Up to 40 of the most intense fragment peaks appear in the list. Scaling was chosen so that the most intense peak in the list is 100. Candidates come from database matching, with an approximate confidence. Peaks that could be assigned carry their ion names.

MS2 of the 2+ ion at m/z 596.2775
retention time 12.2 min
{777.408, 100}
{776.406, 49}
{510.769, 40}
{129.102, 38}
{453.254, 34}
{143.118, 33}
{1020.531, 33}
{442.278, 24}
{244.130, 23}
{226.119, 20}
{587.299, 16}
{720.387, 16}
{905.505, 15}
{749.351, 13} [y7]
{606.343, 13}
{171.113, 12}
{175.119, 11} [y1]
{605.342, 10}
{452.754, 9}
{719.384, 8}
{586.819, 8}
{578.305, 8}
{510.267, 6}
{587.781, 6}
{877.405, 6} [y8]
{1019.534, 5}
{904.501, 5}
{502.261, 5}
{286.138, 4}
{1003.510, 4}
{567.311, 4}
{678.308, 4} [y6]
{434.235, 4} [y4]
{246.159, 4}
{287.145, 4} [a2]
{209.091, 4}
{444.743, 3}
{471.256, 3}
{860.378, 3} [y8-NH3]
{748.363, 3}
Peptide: QWQAEDGTTR (90%)
Theoretical neutral mass: 1190.5316 Da; Precursor error: +7.4 ppm; Explained intensity: 7%; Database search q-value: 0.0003; Observed mass: 1190.540 Da; Residues whose order the peaks leave open: Q1-W2, E5-D6, G7-T9
Likely co-fragmented peptide: GIDKGNYPVAR [z=2] - b2 171.11, y2 246.16, y4 442.28, b5 471.26, y5 605.34, y6 719.38, b7 748.36, y7 776.41, y8 904.50, y9 1019.53

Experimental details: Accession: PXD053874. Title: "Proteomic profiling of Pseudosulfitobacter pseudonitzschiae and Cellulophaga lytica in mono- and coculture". The study's record names Cellulophaga lytica and Pseudosulfitobacter pseudonitzschiae. The proteins were cleaved with trypsin. The instrument was Orbitrap Exploris 480, and the fragmentation method was HCD.